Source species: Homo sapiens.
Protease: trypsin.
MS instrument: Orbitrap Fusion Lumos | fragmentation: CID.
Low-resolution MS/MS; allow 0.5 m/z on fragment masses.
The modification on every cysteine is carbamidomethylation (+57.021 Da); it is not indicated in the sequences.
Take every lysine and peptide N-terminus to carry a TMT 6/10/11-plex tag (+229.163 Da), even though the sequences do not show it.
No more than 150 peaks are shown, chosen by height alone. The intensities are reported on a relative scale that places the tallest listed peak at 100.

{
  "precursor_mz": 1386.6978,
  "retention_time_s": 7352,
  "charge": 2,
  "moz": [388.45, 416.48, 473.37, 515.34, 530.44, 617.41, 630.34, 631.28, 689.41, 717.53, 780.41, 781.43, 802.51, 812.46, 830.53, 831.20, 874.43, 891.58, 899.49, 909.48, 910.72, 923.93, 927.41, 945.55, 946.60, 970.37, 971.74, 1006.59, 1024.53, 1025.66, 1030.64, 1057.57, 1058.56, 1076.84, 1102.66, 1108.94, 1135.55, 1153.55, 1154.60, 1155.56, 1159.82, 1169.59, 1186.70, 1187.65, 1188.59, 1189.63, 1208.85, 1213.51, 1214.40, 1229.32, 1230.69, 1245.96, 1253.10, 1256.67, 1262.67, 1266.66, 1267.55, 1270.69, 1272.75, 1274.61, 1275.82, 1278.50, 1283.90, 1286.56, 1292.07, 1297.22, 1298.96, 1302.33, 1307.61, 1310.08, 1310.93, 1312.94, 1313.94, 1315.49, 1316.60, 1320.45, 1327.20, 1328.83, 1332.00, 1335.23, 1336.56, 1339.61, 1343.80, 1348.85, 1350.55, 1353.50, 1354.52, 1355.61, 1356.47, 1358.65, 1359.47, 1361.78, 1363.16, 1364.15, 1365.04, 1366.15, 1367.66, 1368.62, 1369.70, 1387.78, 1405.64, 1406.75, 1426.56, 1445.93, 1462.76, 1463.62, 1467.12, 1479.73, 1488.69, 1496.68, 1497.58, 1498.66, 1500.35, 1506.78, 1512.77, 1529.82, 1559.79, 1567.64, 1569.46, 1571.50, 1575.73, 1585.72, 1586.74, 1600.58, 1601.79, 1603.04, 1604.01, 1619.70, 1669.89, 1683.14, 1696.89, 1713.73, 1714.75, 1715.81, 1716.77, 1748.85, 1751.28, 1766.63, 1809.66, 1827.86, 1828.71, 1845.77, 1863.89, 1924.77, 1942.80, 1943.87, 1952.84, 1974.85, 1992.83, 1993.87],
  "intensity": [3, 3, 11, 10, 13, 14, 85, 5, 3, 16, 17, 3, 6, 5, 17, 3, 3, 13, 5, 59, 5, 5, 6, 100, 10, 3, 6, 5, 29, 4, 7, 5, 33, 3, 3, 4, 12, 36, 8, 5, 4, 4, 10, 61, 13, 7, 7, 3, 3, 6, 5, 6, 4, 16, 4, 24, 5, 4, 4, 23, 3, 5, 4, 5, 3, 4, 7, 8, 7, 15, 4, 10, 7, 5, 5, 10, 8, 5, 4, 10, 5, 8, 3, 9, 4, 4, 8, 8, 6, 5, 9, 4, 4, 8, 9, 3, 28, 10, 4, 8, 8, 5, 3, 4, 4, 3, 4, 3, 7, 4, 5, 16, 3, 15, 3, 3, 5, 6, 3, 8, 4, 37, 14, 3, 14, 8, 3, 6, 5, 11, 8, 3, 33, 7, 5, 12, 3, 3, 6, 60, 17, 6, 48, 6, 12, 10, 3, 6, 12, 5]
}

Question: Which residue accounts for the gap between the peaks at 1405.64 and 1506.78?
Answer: That is a gap of 101.14, so it matches threonine (T) (residue mass 101.05).

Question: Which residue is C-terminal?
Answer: K (lysine).

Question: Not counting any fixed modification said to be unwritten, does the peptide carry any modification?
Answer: No.

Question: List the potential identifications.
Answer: {"SVVDSLDIESMTIEDEYSGPK": 0.99}

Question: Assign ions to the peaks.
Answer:
y2: 473.37
y3: 530.44
y4: 617.41
y5: 780.41
y6: 909.48
y7: 1024.53
y8: 1153.55
y9: 1266.66
y10: 1367.66
y11: 1498.66
y12: 1585.72
y13: 1714.75
y14: 1827.86
y15: 1942.80
b3: 515.34
b4: 630.34
b5: 717.53
b6: 830.53
b7: 945.55
b8: 1058.56
b9: 1187.65
b10: 1274.61
b11: 1405.64
b12: 1506.78
b14: 1748.85
b15: 1863.89
b16: 1992.83
y7-H2O: 1006.59
y8-H2O: 1135.55
y12-H2O: 1567.64
b6-H2O: 812.46
b7-H2O: 927.41
b9-H2O: 1169.59
b10-H2O: 1256.67
b12-H2O: 1488.69
b13-H2O: 1601.79
b16-H2O: 1974.85
a5: 689.41
a6: 802.51
a8: 1030.64
b4 iso1: 631.28
y5 iso1: 781.43
b7 iso1: 946.60
y7 iso1: 1025.66
y8 iso1: 1154.60
b9 iso1: 1188.59
y9 iso1: 1267.55
y10 iso1: 1368.62
b11 iso1: 1406.75
y12 iso1: 1586.74
y13 iso1: 1715.81
y14 iso1: 1828.71
y15 iso1: 1943.87
b16 iso1: 1993.87